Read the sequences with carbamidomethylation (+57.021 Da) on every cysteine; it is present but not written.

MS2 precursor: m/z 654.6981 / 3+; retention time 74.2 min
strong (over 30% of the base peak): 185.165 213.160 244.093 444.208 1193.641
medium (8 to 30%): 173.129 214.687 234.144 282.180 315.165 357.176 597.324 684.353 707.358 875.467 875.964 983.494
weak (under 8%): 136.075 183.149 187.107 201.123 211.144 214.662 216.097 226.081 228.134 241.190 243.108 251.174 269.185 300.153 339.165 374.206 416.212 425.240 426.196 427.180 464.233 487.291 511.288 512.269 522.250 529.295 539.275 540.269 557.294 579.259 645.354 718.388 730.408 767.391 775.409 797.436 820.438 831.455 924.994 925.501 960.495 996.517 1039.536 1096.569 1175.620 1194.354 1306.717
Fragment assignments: 1193.641 = y10+, 185.165 = a2+, 444.208 = internal SLNE, 244.093 = internal NE, 213.160 = b2+, 597.324 = y10++, 357.176 = internal LNE, 173.129 = internal SL-CO, 234.144 = y2+, 875.964 = y15++ iso1, 983.494 = y8+, 707.358 = y6+, 282.180 = b3-H2O+, 875.467 = y15++, 315.165 = internal SLN, 820.438 = y7+, 775.409 = y13++, 1306.717 = y11+, 201.123 = internal SL, 226.081 = internal NE-H2O, 579.259 = y5+, 374.206 = internal PLY, 464.233 = y4+, 1175.620 = y10-H2O+, 183.149 = internal IP-CO, 925.501 = y16++ iso1, 1096.569 = y9+, 136.075 = immonium Y, 211.144 = internal IP, 730.408 = internal PLYLKD, 216.097 = internal NE-CO, 487.291 = internal IPLY, 228.134 = internal LN, 718.388 = y12++, 187.107 = internal VS, 339.165 = internal LNE-H2O, 645.354 = y11-NH3++, 924.994 = y16++
Peptide candidates:
* IVSLNEIPLYLKDTESK [0.99]
Monoisotopic mass: 1961.0721 Da
Precursor mass error: +0.2 ppm
Explained intensity: 79%
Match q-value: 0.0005
Species: Saccharomyces cerevisiae
Precursor neutral mass: 1961.072 Da

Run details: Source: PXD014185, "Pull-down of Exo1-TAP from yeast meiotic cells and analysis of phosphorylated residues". The biological source of the sample is Saccharomyces cerevisiae. The peptides result from digestion with trypsin. Mass spectrometer Q Exactive HF-X, fragmentation HCD.